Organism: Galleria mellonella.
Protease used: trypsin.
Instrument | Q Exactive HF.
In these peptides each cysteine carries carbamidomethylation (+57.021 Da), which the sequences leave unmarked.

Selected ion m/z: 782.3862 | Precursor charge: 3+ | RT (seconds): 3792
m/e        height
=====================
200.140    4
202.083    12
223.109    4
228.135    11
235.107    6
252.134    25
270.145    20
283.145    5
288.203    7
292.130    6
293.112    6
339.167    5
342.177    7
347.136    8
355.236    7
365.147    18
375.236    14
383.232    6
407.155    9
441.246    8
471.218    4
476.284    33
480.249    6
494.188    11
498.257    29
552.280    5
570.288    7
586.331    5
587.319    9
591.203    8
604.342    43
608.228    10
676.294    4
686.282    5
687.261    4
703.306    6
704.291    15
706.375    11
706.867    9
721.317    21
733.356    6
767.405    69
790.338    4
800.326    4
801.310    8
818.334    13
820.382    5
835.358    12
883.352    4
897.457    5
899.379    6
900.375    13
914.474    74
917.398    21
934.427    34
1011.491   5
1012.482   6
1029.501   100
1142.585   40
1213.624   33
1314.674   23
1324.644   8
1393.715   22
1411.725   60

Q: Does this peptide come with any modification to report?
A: Modifications to report: none.

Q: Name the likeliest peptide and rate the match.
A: {"NSYENLNVPTALDFYQTSLR": "99%"}

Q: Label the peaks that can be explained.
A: 288.203: y_2+ +LR; 375.236: y_3+ +S; 476.284: y_4+ +T; 604.342: y_5+ +Q; 767.405: y_6+ +Y; 914.474: y_7+ +F; 1029.501: y_8+ +D; 1142.585: y_9+ +L; 1213.624: y_10+ +A; 1314.674: y_11+ +T; 1411.725: y_12+ +P; 202.083: b_2+ +NS; 365.147: b_3+ +Y; 494.188: b_4+ +E; 608.228: b_5+ +N; 721.317: b_6+ +L; 835.358: b_7+ +N; 934.427: b_8+ +V; 586.331: y_5-H2O+; 587.319: y_5-NH3+; 1011.491: y_8-H2O+; 1012.482: y_8-NH3+; 1393.715: y_12-H2O+; 347.136: b_3-H2O+; 591.203: b_5-NH3+; 703.306: b_6-H2O+; 704.291: b_6-NH3+; 818.334: b_7-NH3+; 917.398: b_8-NH3+; 200.140: internal NL-CO; 228.135: internal NL; 252.134: internal PTA-H2O; 270.145: internal PTA; 292.130: internal YQ; 293.112: internal YE; 342.177: internal NLN; 383.232: internal PTAL; 407.155: internal YEN; 441.246: internal NLNV; 471.218: internal ENLN; 498.257: internal PTALD